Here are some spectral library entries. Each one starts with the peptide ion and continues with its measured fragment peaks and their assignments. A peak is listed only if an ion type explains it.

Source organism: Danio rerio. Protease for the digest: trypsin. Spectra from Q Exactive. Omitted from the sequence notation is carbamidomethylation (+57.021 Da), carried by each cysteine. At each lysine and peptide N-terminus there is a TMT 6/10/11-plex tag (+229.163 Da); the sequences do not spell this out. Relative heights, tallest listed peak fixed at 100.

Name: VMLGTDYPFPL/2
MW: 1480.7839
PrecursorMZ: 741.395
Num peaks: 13
120.0813 17 Imm-F
136.0760 30 Imm-Y
229.1549 100 y2
230.1701 45 tag ion
301.2438 16 a1
329.2388 41 b1
460.2789 34 b2
573.3650 28 b3
630.3848 5 b4
731.4360 6 b5
846.4596 99 b6
981.5287 5 a7
1009.5236 19 b7
How sure: 99%

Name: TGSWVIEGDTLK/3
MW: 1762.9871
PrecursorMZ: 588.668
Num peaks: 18
102.0554 6 Imm-E
159.0920 12 Imm-W
215.1391 6 TL internal
230.1702 44 tag ion
331.2207 7 b1
376.2762 100 y1
388.2403 10 b2
447.2769 24 a3
475.2725 58 b3
489.3605 47 y2
590.4089 31 y3
633.3569 73 a4
661.3521 99 b4
732.4246 23 a5
760.4217 64 b5
762.4573 26 y5
873.4999 24 b6
891.4988 8 y6
How sure: 99%

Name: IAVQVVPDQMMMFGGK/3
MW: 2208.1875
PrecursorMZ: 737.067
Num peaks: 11
230.1709 24 tag ion
341.1461 53 PDQ internal
343.2559 16 b1
414.2901 14 b2
490.3199 62 y3
513.3603 48 b3
637.3891 23 y4
641.4200 100 b4
740.4897 76 b5
839.5557 68 b6
899.4724 15 y6
How sure: 99%

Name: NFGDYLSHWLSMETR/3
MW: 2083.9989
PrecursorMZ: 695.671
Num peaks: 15
110.0718 100 Imm-H
136.0758 29 Imm-Y
159.0919 13 Imm-W
175.1192 10 y1
225.0985 11 SH internal
230.1706 14 tag ion
276.1664 31 y2
344.2139 8 b1
623.2852 12 y5
663.3304 96 b4
736.3658 32 y6
826.3959 37 b5
922.4486 31 y7
939.4792 15 b6
1026.5078 25 b7
How sure: 99%

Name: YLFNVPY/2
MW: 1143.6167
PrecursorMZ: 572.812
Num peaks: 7
120.0812 58 Imm-F
230.1704 81 tag ion
279.1343 78 y2
393.2326 100 b1
506.3189 60 b2
653.3870 79 b3
767.4290 30 b4
How sure: 99%